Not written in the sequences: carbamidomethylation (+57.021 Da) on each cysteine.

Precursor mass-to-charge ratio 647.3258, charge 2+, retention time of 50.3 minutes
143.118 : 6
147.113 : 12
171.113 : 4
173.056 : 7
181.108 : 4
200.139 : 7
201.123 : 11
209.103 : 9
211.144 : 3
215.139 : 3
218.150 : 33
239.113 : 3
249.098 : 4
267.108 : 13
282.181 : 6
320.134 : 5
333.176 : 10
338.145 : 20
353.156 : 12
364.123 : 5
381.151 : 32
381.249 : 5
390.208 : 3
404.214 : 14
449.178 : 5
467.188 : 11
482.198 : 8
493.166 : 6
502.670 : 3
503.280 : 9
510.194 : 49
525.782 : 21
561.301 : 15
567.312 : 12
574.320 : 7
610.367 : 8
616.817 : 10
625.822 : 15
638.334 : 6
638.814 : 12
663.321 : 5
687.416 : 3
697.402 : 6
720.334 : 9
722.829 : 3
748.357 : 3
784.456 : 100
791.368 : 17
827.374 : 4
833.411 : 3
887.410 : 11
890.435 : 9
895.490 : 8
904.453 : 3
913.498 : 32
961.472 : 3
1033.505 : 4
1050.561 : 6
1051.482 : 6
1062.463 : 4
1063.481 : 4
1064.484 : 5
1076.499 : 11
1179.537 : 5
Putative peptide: (carb)-EAHEPLAVADAK (near certain, 99%)
Formula: C55H88N16O20 | Theoretical neutral mass: 1292.6361 Da | Error: +0.7 ppm | Organism: Homo sapiens | Observed mass: 1292.637 Da
Assignments: 147.11 y1 +K; 218.15 y2 +A; 333.18 y3 +D; 404.21 y4 +A; 503.28 y5 +V; 574.32 y6 +A; 784.46 y8 +PL; 913.50 y9 +E; 1050.56 y10 +H; 525.78 y10++; 561.30 y11++ +A; 173.06 b1 +(carb)-E; 381.15 b3 +AH; 510.19 b4 +E; 720.33 b6 +PL; 791.37 b7 +A; 890.44 b8 +V; 961.47 b9 +A; 1076.50 b10 +D; 200.14 y2-H2O; 201.12 y2-NH3; 895.49 y9-H2O; 353.16 a3; 482.20 a4; 638.81 prec-NH3++; 143.12 internal-AV-CO; 171.11 internal-AV; 181.11 internal-AH-CO; 209.10 internal-AH; 211.14 internal-PL; 239.11 internal-HE-CO; 249.10 internal-HE-H2O; 267.11 internal-HE; 282.18 internal-PLA; 320.13 internal-AHE-H2O; 338.15 internal-AHE; 381.25 internal-PLAV; 567.31 internal-PLAVAD

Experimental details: Species of origin: Homo sapiens. Sample details: strain: NB4; material: cells; medium: RPMI-1640; method: label-free nanoLC-MS/MS, Q Exactive, Top10 HCD. For digestion, trypsin was used. Precursor fragmentation: HCD.